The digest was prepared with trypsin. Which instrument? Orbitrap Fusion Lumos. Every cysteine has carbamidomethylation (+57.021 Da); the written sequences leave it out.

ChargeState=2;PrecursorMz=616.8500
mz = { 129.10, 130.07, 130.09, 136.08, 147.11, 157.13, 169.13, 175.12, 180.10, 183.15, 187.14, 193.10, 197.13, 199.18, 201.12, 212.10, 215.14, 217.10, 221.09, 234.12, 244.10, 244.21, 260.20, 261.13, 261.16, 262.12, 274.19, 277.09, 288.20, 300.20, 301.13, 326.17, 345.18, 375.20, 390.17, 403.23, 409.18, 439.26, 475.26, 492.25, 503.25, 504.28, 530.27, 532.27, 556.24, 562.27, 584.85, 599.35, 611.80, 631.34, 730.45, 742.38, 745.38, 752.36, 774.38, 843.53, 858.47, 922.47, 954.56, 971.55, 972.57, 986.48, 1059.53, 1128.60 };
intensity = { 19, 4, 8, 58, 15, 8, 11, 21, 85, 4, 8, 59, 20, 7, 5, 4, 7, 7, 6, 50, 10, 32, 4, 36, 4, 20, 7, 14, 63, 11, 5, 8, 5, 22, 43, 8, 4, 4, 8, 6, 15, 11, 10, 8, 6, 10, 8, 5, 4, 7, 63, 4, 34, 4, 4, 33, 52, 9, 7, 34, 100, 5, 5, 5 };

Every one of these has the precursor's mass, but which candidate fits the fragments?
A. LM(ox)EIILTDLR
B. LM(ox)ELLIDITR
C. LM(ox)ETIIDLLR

Answer A: LM(ox)EIILTDLR. Series b and y, matched ions: 10 for A, 8 for B and 6 for C.

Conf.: 0.99
Peaks accounted for: y(1) 175.12; b(2)-CH4SO 197.13; b(2) 261.13; y(2) 288.20; b(3)-CH4SO 326.17; b(3) 390.17; y(3) 403.23; b(4)-CH4SO 439.26; a(4) 475.26; b(4) 503.25; y(4) 504.28; precursor-CH4SO++ 584.85; y(5)-H2O 599.35; y(6) 730.45; y(7) 843.53; y(8)-H2O 954.56; y(8) 972.57